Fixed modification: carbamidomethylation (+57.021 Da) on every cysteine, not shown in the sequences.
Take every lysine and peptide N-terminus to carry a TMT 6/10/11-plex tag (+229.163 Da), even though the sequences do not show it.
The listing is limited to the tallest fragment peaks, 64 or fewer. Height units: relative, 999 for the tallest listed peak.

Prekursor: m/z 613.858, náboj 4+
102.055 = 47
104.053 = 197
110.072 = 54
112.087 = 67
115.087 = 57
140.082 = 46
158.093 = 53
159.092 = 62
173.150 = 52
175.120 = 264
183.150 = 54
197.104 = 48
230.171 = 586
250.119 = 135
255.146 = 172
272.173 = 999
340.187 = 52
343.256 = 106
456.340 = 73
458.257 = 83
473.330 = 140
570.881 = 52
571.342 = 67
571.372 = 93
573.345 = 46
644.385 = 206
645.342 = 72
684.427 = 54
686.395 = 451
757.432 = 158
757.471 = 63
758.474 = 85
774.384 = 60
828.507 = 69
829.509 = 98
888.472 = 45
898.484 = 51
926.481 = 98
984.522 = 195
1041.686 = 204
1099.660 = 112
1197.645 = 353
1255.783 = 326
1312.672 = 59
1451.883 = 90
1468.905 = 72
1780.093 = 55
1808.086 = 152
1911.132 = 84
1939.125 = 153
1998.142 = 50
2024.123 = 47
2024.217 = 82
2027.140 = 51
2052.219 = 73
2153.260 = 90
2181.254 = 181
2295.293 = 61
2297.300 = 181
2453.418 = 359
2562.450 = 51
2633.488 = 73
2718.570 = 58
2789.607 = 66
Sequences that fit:
1) GNGLIKVN[Deamidated]GRPLEMIEPR	0.99
Modified residues: deamidation on N8 | Chemical formula: C102[13C]8H188N28[15N]2O30S | Matched intensity: 60% | Taxon: Homo sapiens | Measured neutral mass: 2451.403 Da | Order not shown by the fragments: G1-G3, G9-R10, P11-L12
Ions assigned: 175.12 = y1; 272.17 = y2; 645.34 = y5; 774.38 = y6; 984.52 = y8; 1197.65 = y10; 1312.67 = y11; 458.26 = b3; 571.34 = b4; 684.43 = b5; 1041.69 = b6; 570.88 = b7(2+); 1255.78 = b8; 1468.91 = b10; 1808.09 = b13; 1939.13 = b14; 2052.22 = b15; 2181.25 = b16; 158.09 = y1-NH3; 255.15 = y2-NH3; 1451.88 = b10-NH3; 1780.09 = a13; 1911.13 = a14; 2024.22 = a15; 2153.26 = a16; 340.19 = int. PLE; 102.06 = immonium E; 104.05 = immonium M; 112.09 = immonium R-NH3; 230.17 = tag ion

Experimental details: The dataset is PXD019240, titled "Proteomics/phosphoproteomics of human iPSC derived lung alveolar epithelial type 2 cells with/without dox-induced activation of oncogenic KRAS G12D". The sample was obtained from Homo sapiens. Digestion protease: trypsin. Measured on Q Exactive HF-X. Fragment peaks have been charge-reduced to 1+ wherever their charge could be determined.